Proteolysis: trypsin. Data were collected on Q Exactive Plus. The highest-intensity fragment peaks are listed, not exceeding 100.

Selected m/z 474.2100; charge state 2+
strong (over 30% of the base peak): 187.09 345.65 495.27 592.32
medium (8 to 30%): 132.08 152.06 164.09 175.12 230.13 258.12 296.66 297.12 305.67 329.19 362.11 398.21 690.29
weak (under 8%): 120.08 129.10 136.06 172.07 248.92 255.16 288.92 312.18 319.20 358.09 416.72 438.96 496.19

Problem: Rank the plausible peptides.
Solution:
  AWPPS[Phospho]PGR (confident, 99%)

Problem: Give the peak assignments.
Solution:
- y1, 175.12
- y3, 329.19
- y4, 496.19
- y5²⁺, 297.12
- y6, 690.29
- y6²⁺, 345.65
- b2, 258.12
- y4-H3PO4, 398.21
- y5-H3PO4, 495.27
- y6-H3PO4, 592.32
- y6-H3PO4²⁺, 296.66
- a2, 230.13
- internal-PPS[Phospho], 362.11